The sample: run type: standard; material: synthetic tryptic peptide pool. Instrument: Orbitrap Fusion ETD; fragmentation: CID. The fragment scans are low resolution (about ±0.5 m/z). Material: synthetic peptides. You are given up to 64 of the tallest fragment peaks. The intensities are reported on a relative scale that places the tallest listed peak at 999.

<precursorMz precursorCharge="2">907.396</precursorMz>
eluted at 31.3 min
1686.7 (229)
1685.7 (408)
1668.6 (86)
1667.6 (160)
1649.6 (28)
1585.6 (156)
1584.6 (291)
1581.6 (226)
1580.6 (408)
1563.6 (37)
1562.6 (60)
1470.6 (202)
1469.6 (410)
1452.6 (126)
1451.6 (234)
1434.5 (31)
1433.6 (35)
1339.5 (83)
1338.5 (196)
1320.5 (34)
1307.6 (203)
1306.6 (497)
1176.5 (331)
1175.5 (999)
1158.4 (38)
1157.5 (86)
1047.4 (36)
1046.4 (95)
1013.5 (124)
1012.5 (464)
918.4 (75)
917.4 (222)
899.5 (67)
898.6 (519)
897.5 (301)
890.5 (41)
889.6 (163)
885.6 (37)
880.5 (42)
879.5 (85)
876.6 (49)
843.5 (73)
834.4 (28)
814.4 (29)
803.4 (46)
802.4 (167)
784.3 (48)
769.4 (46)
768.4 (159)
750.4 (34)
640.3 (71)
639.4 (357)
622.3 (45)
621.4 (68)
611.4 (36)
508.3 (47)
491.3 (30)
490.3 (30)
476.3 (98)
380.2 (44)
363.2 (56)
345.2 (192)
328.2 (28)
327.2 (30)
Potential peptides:
1. KTDYMYDEEYLESK (near certain)
Calculated monoisotopic mass: 1812.7764 Da
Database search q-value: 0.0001
Observed mass: 1812.777 Da
Stretches of unproven order: none
Assignments:
b_3-H2O 327.2
b_3 345.2
y_3 363.2
y_4 476.3
b_4-H2O 490.3
b_4 508.3
a_5 611.4
y_5 639.4
y_5 isotope 640.3
y_6-H2O 750.4
y_6 768.4
y_6 isotope 769.4
b_6-H2O 784.3
b_6 802.4
b_6 isotope 803.4
y_13++ 843.5
y_7-H2O 879.5
y_7 897.5
precursor-H2O++ 898.6
b_7 917.4
b_7 isotope 918.4
y_8 1012.5
y_8 isotope 1013.5
b_8 1046.4
b_8 isotope 1047.4
b_9-H2O 1157.5
y_9 1175.5
y_9 isotope 1176.5
y_10 1306.6
y_10 isotope 1307.6
b_10-H2O 1320.5
b_10 1338.5
b_10 isotope 1339.5
b_11-H2O 1433.6
b_11 1451.6
b_11 isotope 1452.6
y_11 1469.6
y_11 isotope 1470.6
b_12-H2O 1562.6
b_12 1580.6
b_12 isotope 1581.6
y_12 1584.6
y_12 isotope 1585.6
b_13-H2O 1649.6
b_13 1667.6
b_13 isotope 1668.6
y_13 1685.7
y_13 isotope 1686.7